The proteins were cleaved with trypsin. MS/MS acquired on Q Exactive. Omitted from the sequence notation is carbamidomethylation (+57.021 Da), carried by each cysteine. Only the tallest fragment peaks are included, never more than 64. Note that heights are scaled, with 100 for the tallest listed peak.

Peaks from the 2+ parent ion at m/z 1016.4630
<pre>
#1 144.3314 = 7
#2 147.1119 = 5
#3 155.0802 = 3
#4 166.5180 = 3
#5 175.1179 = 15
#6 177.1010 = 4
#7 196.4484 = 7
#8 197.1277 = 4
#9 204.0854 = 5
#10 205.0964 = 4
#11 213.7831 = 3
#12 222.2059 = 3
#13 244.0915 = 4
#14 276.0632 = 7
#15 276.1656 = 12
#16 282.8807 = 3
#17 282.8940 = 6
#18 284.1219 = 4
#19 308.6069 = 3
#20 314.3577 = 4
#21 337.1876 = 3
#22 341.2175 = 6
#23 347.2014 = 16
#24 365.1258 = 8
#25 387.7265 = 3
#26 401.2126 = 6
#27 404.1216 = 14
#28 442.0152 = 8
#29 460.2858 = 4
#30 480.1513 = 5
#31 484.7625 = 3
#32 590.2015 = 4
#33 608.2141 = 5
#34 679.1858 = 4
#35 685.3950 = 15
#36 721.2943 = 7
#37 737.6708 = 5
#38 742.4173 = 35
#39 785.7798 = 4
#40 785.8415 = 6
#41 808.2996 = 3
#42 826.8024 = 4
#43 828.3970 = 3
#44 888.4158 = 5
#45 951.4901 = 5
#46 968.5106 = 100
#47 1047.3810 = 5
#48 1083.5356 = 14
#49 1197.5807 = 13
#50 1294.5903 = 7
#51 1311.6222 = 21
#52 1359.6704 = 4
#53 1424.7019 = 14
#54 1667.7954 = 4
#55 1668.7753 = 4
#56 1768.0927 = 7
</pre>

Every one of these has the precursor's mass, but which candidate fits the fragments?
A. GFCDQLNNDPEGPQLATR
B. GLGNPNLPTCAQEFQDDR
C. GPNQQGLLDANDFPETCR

A
Match counts for b and y ions: 18 for A, 1 for B and 2 for C.

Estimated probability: 0.99
Peak identities: internal-GP at 155.0802, y(1) at 175.1179, a(2) at 177.1010, b(2) at 205.0964, internal-DQ at 244.0915, internal-CD at 276.0632, y(2) at 276.1656, internal-PEG at 284.1219, y(3) at 347.2014, b(3) at 365.1258, internal-CDQ at 404.1216, y(4) at 460.2858, b(4) at 480.1513, y(9)++ at 484.7625, b(5)-H2O at 590.2015, b(5) at 608.2141, y(6) at 685.3950, b(6) at 721.2943, y(7) at 742.4173, y(9)-NH3 at 951.4901, y(9) at 968.5106, b(9)-NH3 at 1047.3810, y(10) at 1083.5356, y(11) at 1197.5807, y(12)-NH3 at 1294.5903, y(12) at 1311.6222, y(13) at 1424.7019, y(15) at 1667.7954